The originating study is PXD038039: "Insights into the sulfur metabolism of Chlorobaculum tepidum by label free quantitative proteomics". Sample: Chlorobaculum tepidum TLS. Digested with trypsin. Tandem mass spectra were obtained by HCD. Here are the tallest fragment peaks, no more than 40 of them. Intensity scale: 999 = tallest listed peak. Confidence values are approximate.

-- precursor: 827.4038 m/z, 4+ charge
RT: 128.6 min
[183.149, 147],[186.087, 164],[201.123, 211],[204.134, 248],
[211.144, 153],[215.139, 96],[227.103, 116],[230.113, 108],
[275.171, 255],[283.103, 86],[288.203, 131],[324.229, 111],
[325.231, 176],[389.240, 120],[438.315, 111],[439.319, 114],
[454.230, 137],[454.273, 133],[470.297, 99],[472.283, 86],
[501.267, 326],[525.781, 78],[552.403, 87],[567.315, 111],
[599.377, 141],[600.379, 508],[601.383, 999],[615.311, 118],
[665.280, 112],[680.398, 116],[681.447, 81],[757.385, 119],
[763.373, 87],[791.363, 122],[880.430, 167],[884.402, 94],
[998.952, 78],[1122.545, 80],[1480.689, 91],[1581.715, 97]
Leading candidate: EVKDLIGQNAELTQWTDQDLEHQNPEAGK 90%
PTMs: none
Elemental formula: C141H220N40O52
Calculated monoisotopic mass: 3305.5800 Da
Matched intensity: 36%
Bonds covered: 9 of 28
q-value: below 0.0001
Protein match: magnesium chelatase (CT1955, H2VFJ5)
Location: 51-79
Taxon: Chlorobaculum tepidum
Order taken from the database: E1-L12, T13-Q14, T16-D19, L20-E21, H22-Q23, P25-E26, G28-K29
Peak assignments: 201.123 [a2] | 204.134 [y2] | 275.171 [y3] | 454.230 [b4-H2O] | 470.297 [int. KDLI] | 501.267 [y5] | 525.781 [b10-H2O(2+)] | 567.315 [b5-H2O] | 615.311 [y6] | 680.398 [b6-H2O] | 791.363 [y14(2+)] | 880.430 [y8] | 884.402 [y15(2+)] | 998.952 [y17(2+)] | 1122.545 [y10] | 1581.715 [y14]